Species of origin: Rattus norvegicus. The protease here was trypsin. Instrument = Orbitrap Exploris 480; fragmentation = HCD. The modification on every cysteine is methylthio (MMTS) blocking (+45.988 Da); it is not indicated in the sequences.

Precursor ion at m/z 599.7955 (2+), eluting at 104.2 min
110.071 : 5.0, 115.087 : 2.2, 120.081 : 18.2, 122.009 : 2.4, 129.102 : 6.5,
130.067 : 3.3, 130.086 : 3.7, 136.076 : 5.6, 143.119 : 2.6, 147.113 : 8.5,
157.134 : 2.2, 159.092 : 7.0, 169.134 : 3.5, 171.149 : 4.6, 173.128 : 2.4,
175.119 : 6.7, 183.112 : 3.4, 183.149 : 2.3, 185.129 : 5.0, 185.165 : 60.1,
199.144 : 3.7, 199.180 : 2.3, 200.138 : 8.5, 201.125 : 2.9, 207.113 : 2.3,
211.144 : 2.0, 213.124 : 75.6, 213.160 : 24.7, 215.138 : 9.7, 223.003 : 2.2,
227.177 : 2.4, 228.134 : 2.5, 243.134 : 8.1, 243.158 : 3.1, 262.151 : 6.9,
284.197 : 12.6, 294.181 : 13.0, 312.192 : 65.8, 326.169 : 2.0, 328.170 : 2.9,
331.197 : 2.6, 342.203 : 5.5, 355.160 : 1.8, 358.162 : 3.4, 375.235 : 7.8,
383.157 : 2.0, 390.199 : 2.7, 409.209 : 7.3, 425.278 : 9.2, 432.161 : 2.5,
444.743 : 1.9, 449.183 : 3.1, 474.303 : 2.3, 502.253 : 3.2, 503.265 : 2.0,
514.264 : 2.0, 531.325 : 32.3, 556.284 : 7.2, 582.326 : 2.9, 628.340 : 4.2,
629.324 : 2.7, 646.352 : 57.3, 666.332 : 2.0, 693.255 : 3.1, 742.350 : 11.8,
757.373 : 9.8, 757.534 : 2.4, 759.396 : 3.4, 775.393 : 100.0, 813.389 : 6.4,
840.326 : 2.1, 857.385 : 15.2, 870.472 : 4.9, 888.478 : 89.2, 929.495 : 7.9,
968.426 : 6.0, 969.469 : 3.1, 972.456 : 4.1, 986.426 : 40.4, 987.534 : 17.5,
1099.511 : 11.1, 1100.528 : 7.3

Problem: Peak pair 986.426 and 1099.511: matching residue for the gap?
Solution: That is a gap of 113.085, so it matches leucine or isoleucine (L/I) (residue mass 113.084).

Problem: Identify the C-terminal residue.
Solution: Lysine, symbol K.

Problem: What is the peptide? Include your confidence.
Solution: VLEDWFDFK, 99%

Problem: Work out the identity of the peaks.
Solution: 120.081 Imm-F, 129.102 y1-H2O, 130.086 y1-NH3, 147.113 y1, 159.092 Imm-W, 185.165 a2, 213.160 b2, 294.181 y2, 342.203 b3, 358.162 int(LED), 409.209 y3, 449.183 int(DWF), 742.350 y5, 857.385 y6, 986.426 y7, 1099.511 y8

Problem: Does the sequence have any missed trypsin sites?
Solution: Zero missed sites.